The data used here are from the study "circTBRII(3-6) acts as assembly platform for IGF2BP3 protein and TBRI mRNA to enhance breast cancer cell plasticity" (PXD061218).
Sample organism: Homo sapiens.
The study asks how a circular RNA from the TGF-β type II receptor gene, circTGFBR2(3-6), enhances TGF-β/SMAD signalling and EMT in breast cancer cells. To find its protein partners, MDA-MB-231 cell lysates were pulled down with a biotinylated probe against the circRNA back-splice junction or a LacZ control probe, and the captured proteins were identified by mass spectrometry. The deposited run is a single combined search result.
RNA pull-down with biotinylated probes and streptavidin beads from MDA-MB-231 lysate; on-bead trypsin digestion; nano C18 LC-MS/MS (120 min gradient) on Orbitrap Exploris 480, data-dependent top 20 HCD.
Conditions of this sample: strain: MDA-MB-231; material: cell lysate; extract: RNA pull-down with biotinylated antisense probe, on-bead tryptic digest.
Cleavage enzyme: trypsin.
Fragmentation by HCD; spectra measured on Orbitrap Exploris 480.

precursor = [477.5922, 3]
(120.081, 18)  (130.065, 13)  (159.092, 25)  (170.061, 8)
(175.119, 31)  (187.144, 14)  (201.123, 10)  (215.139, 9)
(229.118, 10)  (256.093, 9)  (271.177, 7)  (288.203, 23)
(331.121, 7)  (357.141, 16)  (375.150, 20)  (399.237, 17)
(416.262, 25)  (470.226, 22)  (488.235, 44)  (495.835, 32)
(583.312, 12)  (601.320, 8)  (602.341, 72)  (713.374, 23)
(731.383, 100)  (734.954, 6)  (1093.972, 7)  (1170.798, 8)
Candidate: ITGTDLVEWQLR
Confidence: 99%
Other candidates: n/a
Calculated mass: 1429.7565 Da
Precursor mass error: -1.2 ppm
Explained intensity: 79%
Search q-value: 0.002
Protein match: Methylcrotonoyl-CoA carboxylase subunit alpha, mitochondrial (MCCC1, Q96RQ3)
Protein positions: 350-361
Cleavage: one end was not made by the enzyme
Interpreted peaks: {"159.092": "Imm-W", "175.119": "y1", "187.144": "a2", "201.123": "DL-CO internal", "215.139": "b2", "229.118": "DL internal", "271.177": "y2-NH3", "288.203": "y2", "375.150": "TGTD internal", "399.237": "y3-NH3", "416.262": "y3", "470.226": "b5-H2O", "488.235": "b5", "583.312": "b6-H2O", "601.320": "b6", "602.341": "y4", "713.374": "y5-H2O", "731.383": "y5"}